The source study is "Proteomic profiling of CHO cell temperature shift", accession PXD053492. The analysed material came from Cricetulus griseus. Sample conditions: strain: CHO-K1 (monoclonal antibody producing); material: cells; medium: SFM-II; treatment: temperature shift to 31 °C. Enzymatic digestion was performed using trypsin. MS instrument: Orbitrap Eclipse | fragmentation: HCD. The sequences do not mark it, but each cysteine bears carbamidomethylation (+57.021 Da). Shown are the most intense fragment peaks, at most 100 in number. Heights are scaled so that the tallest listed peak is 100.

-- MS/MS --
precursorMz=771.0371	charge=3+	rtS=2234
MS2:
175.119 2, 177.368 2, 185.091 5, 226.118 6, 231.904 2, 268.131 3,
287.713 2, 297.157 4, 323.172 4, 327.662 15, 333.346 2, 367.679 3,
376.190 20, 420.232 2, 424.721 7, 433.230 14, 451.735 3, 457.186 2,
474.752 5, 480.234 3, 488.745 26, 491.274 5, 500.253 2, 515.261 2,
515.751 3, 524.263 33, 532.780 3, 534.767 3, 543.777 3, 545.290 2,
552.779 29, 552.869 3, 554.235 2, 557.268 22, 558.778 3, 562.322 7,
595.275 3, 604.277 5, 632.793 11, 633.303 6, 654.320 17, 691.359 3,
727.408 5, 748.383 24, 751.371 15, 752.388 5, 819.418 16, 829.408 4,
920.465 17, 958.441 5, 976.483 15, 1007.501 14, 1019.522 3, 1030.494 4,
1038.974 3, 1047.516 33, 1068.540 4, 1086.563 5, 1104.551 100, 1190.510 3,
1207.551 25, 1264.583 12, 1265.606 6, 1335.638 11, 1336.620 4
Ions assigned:
- internal PS, 185.091
- internal PQ, 226.118
- b3-H2O, 297.157
- internal PPQ, 323.172
- b7²⁺, 327.662
- b8-NH3²⁺, 367.679
- b8²⁺, 376.190
- b9²⁺, 424.721
- y10-H2O²⁺, 451.735
- internal PQAC, 457.186
- b10-NH3²⁺, 480.234
- b10²⁺, 488.745
- b11-H2O²⁺, 515.261
- b11-NH3²⁺, 515.751
- b11²⁺, 524.263
- y12-H2O²⁺, 543.777
- y6-NH3, 545.290
- y12²⁺, 552.779
- internal PPQAC, 554.235
- b6, 557.268
- y6, 562.322
- b12-H2O²⁺, 595.275
- b12²⁺, 604.277
- y13²⁺, 632.793
- b7, 654.320
- y7, 691.359
- y8, 748.383
- b8, 751.371
- y9, 819.418
- y10, 920.465
- b10, 976.483
- y11, 1007.501
- a11, 1019.522
- b11-NH3, 1030.494
- b11, 1047.516
- y12, 1104.551
- b12, 1207.551
- y13, 1264.583
Candidate: KGEQGGPPPQACPSTAGEATSGVK
Confidence: confident, 99%
PTMs: only the fixed ones | Monoisotopic mass: 2310.0910 Da | Intensity explained: 82% | Bond coverage: 13 of 23 | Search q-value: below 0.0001 | Precursor neutral mass: 2310.089 Da | Order not shown by the fragments: K1-G6, A19-K24